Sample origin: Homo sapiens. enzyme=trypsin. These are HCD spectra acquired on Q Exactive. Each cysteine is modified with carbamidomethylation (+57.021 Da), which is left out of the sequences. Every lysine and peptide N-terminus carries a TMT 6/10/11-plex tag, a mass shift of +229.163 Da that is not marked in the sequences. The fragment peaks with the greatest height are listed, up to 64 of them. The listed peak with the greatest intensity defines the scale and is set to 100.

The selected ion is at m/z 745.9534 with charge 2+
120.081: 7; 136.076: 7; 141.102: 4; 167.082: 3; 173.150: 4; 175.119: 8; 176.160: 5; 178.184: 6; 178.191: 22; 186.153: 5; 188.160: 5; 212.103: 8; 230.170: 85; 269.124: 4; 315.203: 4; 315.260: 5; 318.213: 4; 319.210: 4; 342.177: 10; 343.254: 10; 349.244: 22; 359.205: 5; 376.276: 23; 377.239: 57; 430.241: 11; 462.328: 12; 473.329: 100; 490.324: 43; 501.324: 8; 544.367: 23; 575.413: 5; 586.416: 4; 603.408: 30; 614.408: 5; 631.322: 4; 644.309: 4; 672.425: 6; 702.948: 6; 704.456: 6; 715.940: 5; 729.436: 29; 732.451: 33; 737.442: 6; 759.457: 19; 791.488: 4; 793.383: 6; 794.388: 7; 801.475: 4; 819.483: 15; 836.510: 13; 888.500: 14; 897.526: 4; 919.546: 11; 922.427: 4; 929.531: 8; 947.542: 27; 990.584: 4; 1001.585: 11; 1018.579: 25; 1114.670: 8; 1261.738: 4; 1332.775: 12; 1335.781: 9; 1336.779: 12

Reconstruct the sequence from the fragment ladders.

Neutral mass 1489.892 Da (precursor m/z 745.9534, 2+).

y ladder, starting at 19.018 for water plus a proton, read from the C-terminus:
y1 376.276: +357.258 = K(+229.16)
y2 473.329: +97.053 = P
y3 544.367: +71.038 = A
y4 672.425: +128.058 = Q
y5 759.457: +87.032 = S
y6 888.500: +129.043 = E
y7 1001.585: +113.085 = L/I
y8 1114.670: +113.085 = L/I
Subtract the last y ion from the whole peptide (MH+): 376.23 = F with the terminal +229.16

Starting from a proton (1.007), the b series reads from the N-terminus:
b1 377.239: +376.232 = F with the terminal +229.16
b2 490.324: +113.085 = L/I
b3 603.408: +113.084 = L/I
b4 732.451: +129.043 = E
b5 819.483: +87.032 = S
b6 947.542: +128.059 = Q
b7 1018.579: +71.037 = A
Gap from the last b ion to MH+ - H2O: 454.31 = a mass that would fit K(+229.16) + P

Result: FLLESQAPK, 1489.891 Da (calculated). Note that the steps do not separate L from I.

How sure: 0.99
Assigned peaks:
120.081: immonium F
230.170: intact tag
349.244: a1
376.276: y1
377.239: b1
462.328: a2
473.329: y2
490.324: b2
544.367: y3
575.413: a3
603.408: b3
672.425: y4
704.456: a4
732.451: b4
737.442: precursor-17^2
759.457: y5
791.488: a5
801.475: b5-18
819.483: b5
888.500: y6
919.546: a6
929.531: b6-18
947.542: b6
990.584: a7
1001.585: y7
1018.579: b7
1114.670: y8